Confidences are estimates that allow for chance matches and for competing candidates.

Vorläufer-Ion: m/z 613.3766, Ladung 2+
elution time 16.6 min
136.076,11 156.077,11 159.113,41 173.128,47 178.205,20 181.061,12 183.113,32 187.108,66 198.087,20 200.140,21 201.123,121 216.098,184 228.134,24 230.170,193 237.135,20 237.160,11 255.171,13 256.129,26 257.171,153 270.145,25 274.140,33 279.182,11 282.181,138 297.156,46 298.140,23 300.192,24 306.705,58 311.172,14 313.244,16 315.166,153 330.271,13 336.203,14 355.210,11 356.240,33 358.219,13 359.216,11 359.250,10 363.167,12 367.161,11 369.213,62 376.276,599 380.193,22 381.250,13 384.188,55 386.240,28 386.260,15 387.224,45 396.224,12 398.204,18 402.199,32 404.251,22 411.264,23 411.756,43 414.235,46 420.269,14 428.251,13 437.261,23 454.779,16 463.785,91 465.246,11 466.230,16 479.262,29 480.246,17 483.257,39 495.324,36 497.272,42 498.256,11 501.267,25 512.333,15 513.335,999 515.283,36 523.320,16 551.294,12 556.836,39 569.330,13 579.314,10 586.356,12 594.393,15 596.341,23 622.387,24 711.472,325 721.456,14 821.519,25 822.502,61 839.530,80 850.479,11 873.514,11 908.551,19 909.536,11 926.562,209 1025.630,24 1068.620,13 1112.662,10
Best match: LSVSQVVHK(tmt) - 0.99
PTMs: a TMT 6/10/11-plex tag on K9 | Error: -0.5 ppm | Explained intensity: 81% | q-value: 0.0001 | Precursor neutral mass: 1224.739 Da | Stretches of unproven order: none
Annotated peaks:
159.113  SV-CO internal
173.128  a2
183.113  b2-H2O
187.108  SV internal
198.087  SQ-H2O internal
200.140  QV-CO internal
201.123  b2
216.098  SQ internal
228.134  QV internal
230.170  intact tag
237.135  VH internal
256.129  SVS-H2O internal
274.140  SVS internal
282.181  b3-H2O
297.156  VSQ-H2O internal
300.192  b3
315.166  VSQ internal
336.203  VVH internal
356.240  y4++
359.250  y1-NH3
369.213  b4-H2O
376.276  y1
387.224  b4
402.199  SVSQ internal
411.756  y5-NH3++
414.235  VSQV internal
420.269  y5++
454.779  y6-H2O++
463.785  y6++
495.324  y2-H2O
497.272  b5-H2O
498.256  b5-NH3
513.335  y2
515.283  b5
556.836  y8++
594.393  y3-H2O
596.341  b6-H2O
711.472  y4
822.502  y5-NH3
839.530  y5
850.479  b8
908.551  y6-H2O
909.536  y6-NH3
926.562  y6
1025.630  y7
1112.662  y8

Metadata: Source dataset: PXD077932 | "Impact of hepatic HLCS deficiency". organism=Mus musculus. Sample details: run type: fraction series; material: liver; genotype: Hlcs floxed; time: 24 h fasted; tmt mix: eGFP-injected control and iCre-injected Hlcs liver knockout; fraction: 1. Cleavage enzyme: trypsin. Peptides were fragmented with HCD and the spectra were recorded on Orbitrap Fusion Lumos.